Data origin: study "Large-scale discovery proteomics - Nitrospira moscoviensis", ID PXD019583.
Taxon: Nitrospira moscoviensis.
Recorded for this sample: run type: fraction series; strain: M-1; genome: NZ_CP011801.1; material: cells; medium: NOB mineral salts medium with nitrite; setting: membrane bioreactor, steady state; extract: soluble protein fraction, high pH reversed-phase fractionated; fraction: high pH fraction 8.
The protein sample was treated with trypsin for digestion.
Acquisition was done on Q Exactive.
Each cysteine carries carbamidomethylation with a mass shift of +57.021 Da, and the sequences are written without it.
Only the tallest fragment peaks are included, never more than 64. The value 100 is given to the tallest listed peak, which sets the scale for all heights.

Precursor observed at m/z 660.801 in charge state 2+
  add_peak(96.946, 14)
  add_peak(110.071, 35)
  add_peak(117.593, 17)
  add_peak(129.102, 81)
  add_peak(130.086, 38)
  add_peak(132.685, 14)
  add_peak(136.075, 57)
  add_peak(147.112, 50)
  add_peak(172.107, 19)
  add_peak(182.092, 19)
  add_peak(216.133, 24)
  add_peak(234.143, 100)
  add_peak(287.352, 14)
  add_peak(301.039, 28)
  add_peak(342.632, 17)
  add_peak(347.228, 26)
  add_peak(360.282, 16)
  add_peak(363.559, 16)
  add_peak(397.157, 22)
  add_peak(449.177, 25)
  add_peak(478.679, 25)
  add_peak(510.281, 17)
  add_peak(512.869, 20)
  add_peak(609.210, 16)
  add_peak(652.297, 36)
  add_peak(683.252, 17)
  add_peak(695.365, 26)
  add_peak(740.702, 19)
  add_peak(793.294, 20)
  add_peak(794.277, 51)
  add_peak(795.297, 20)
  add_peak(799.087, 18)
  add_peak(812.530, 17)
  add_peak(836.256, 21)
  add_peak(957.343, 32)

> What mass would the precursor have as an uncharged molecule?
The m/z less the proton mass (1.00728), all multiplied by 2, is 1319.587 Da.

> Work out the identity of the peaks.
110.071 imm. H
129.102 y1-H2O
130.086 y1-NH3
136.075 imm. Y
147.112 y1
172.107 a2
182.092 b2-H2O
216.133 y2-H2O
234.143 y2
347.228 y3
397.157 b7-H2O 2+
449.177 b4-NH3
478.679 b8-H2O 2+
510.281 y4
609.210 b5-NH3
652.297 precursor-NH3 2+
683.252 b6
695.365 y6
793.294 b7-H2O
794.277 b7-NH3
957.343 b8-NH3

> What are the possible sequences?
QAEHCGQYLSK, very high, 99%

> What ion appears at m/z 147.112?
The identity of the m/z 147.112 peak is y1: the last residue (K), charge 1+.

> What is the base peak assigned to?
The ion y2 accounts for m/z 234.143: the last 2 residues (SK), charge 1+.

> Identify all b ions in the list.
b6.